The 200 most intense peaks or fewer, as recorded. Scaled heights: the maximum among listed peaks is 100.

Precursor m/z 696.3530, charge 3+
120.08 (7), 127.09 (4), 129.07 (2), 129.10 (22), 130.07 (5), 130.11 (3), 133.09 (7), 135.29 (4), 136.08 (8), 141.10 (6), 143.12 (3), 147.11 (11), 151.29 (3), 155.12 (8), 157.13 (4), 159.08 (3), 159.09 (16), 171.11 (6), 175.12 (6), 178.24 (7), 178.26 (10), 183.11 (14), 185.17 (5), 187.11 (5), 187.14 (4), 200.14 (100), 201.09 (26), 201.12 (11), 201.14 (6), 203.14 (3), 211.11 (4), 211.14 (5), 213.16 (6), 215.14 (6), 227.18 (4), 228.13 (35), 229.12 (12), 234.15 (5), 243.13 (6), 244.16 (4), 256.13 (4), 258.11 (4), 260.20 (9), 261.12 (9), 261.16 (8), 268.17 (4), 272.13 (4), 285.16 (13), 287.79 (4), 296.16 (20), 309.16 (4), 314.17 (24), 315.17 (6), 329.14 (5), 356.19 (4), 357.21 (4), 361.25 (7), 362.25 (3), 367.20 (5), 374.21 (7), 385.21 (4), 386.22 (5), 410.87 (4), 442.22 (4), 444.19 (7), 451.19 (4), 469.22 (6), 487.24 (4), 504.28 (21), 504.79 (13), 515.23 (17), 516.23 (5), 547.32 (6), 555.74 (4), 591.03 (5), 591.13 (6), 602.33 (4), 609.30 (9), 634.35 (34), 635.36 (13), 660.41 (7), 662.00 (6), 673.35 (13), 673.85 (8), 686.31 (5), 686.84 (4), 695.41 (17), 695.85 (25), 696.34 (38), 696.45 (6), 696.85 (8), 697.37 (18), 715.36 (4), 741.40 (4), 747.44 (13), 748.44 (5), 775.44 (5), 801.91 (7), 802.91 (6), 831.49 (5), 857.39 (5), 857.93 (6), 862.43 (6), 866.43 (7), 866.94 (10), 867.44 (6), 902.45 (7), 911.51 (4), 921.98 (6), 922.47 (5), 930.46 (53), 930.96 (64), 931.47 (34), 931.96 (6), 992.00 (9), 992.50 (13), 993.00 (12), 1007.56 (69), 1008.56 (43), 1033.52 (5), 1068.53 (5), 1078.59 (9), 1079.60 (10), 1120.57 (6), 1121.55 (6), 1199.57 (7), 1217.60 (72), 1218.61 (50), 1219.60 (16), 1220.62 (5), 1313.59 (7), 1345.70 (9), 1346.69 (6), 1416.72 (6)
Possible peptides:
1. NLGAEWAKPSEEDLWTIK: 99%
PTMs: none; Calculated mass: 2086.0371 Da; Precursor mass error: +0.0 ppm; Intensity explained: 43%; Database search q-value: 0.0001; Order not shown by the fragments: N1-L2
Annotated peaks: 129.10 = y1-H2O | 130.11 = y1-H2O isotope | 147.11 = y1 | 159.09 = imm. W | 200.14 = a2 | 201.14 = a2 isotope | 211.11 = b2-NH3 | 228.13 = b2 | 258.11 = int GAE | 260.20 = y2 | 285.16 = b3 | 356.19 = b4 | 361.25 = y3 | 362.25 = y3 isotope | 444.19 = int GAEW | 547.32 = y4 | 609.30 = y10++ | 660.41 = y5 | 673.35 = y11++ | 673.85 = y11++ isotope | 775.44 = y6 | 801.91 = y13++ | 866.43 = y14++ | 866.94 = y14++ isotope | 867.44 = y14++ 2nd isotope | 930.46 = y16++ | 930.96 = y16++ isotope | 931.47 = y16++ 2nd isotope | 931.96 = y16++ 3rd isotope | 1033.52 = y8 | 1120.57 = y9 | 1217.60 = y10 | 1218.61 = y10 isotope | 1219.60 = y10 2nd isotope | 1220.62 = y10 3rd isotope | 1345.70 = y11 | 1416.72 = y12

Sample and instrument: Sample details: organism: Saccharomyces cerevisiae. Proteolysis: trypsin. Fragment ions were generated by HCD.